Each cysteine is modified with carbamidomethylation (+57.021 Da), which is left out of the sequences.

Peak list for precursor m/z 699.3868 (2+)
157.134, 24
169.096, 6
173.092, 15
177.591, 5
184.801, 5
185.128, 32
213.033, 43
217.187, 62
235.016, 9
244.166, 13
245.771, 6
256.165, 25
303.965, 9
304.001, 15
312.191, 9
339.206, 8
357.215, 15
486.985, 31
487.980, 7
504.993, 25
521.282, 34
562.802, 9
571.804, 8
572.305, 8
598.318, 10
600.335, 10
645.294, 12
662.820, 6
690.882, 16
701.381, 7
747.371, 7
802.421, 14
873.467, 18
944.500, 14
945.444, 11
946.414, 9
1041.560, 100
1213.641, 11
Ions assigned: y2+ +PK = 244.166; y6+ = 600.335; y7+ +T = 701.381; y8+ +T = 802.421; y9+ +A = 873.467; y10+ +A = 944.500; y11+ +P = 1041.560; y11++ = 521.282; y12++ +T = 571.804; y13+ +A = 1213.641; b2+ +AL = 185.128; b3+ +A = 256.165; b4+ +T = 357.215; y12-H2O++ = 562.802; y13-H2O++ = 598.318; b4-H2O+ = 339.206; a2+ = 157.134; precursor-NH3++ = 690.882; int. PA = 169.096; int. AT = 173.092; y12++ M+1 = 572.305
Putative IDs: {"ALATPAATTGPTTPK": 0.99}
Mods: none
Theoretical neutral mass: 1396.7562 Da
Matched intensity: 60%
Backbone bonds with an ion: 9 of 14
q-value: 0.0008
Species: Danio rerio
Observed mass: 1396.759 Da

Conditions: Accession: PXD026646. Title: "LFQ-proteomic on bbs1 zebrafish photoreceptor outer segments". The sample material stems from Danio rerio. Sample details: material: photoreceptor outer segments (retina); genotype: wild type sibling; time: adult, 5 months; extract: sucrose gradient enriched outer segments. Digestion was done with trypsin. Peptides were fragmented with HCD and the spectra were recorded on Q Exactive HF.